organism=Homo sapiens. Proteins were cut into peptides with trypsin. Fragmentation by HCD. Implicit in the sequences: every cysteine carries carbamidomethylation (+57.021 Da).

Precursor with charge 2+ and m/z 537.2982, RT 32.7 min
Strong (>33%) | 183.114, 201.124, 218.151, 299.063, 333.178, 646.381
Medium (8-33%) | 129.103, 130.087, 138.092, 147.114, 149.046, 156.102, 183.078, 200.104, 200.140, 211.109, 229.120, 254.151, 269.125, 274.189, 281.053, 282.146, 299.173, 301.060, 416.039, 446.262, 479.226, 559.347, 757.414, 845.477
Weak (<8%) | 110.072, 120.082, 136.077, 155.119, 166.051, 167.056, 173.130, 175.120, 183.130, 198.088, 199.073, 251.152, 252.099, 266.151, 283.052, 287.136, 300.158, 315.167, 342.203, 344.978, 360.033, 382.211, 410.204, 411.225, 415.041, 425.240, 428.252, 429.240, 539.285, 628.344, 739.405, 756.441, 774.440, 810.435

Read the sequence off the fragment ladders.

Precursor: m/z 537.2982; charge: 2+; neutral mass: 1072.582 Da.

The y series is read from the C-terminus and starts from water plus a proton (19.018):
y1 147.114: +128.096 = K
y2 218.151: +71.037 = A
y3 333.178: +115.027 = a gap consistent with D
y4 446.262: +113.084 = L/I
y5 559.347: +113.085 = L/I
y6 646.381: +87.034 = S
y7 774.440: +128.059 = Q
y8 845.477: +71.037 = A
What remains between the final y ion and the whole peptide (MH+)? 228.11 = a gap consistent with D + L/I, or E + V, or M + P

We read the b series from the N-terminus, starting from a proton (1.007):
b2 229.120: +228.113 = a gap consistent with D + L/I, or E + V, or M + P
b3 300.158: +71.038 = A

So far the sequence reads [228.113]AQSLL[115.027]AK, with masses in place of the unread parts. L stands for leucine or isoleucine, which have the same mass.

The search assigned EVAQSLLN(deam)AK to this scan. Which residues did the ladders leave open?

228.113 = EV (calculated 228.111)
115.027 = N(deam) (calculated 115.027)
Its calculated mass is 1072.576 Da, and the precursor gives 1072.582.

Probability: 99%
What each peak is:
ion	m/z
a2	201.124
y2	218.151
y3	333.178
y6	646.381
int AQ	200.104
y1-H2O	129.103
y4	446.262
y1	147.114
b3-H2O	282.146
y1-NH3	130.087
y7-NH3	757.414
y8	845.477
b2	229.120
b2-H2O	211.109
int VAQ	299.173
y5	559.347
y2-H2O	200.140
int AQS-H2O	269.125
y4-NH3	429.240
y3-H2O	315.167
int AQS	287.136
y7	774.440
b3	300.158
b4-H2O	410.204
y4-H2O	428.252
int LLN(deam)	342.203